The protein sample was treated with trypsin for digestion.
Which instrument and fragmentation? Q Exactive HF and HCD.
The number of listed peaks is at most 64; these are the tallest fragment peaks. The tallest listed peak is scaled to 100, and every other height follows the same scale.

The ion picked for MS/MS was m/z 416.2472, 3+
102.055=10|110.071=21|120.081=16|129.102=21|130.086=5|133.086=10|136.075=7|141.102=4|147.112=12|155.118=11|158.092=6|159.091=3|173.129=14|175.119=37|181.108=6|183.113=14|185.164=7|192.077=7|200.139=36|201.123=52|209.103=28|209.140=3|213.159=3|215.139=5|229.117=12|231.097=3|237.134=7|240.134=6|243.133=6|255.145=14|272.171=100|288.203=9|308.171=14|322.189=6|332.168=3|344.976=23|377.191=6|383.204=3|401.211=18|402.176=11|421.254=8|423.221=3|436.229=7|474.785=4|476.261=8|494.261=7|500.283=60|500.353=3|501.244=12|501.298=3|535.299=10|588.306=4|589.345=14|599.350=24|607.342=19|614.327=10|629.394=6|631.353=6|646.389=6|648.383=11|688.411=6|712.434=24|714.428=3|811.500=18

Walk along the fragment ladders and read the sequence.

At charge 3+, a precursor m/z of 416.2472 gives a neutral mass of 1245.720 Da.

Reading the y ions from the C-terminus, with water plus a proton (19.018) as the start:
y1 175.119: +156.101 = R
y2 272.171: +97.052 = P
y3 401.211: +129.040 = E
y4 500.283: +99.072 = V
y5 599.350: +99.067 = V
y6 712.434: +113.084 = L/I
y7 811.500: +99.066 = V
The whole peptide (MH+) lies 435.23 above the last y ion, matching a gap that this step does not resolve

b-ion ladder, read starting at the N-terminus, from a single proton (1.007):
b ion 436.229: +435.222 = a gap that this step does not resolve
b ion 535.299: +99.070 = V
b ion 648.383: +113.084 = L/I

From these steps alone: {435.222}VLVVEPR. Any L could be I.

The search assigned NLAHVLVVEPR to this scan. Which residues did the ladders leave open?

The gap of 435.222 is NLAH, calculated 435.223.
Calculated mass 1245.719 Da; observed 1245.720 Da.

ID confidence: secure, 99%
Fragment matches: y1 at 175.119, y2 at 272.171, y3 at 401.211, y4 at 500.283, y5 at 599.350, y6 at 712.434, y7 at 811.500, y8²⁺ at 474.785, b4 at 436.229, b5 at 535.299, b6 at 648.383, y1-NH3 at 158.092, y2-NH3 at 255.145, y3-H2O at 383.204, y9-H2O²⁺ at 501.298, b6-NH3 at 631.353, a2 at 200.139, int AH-CO at 181.108, int VL-CO at 185.164, int VE-CO at 201.123, int AH at 209.103, int HV-CO at 209.140, int VL at 213.159, int VE at 229.117, int HV at 237.134, int AHV at 308.171, int LAH at 322.189, int LAHV at 421.254, imm. E at 102.055, imm. H at 110.071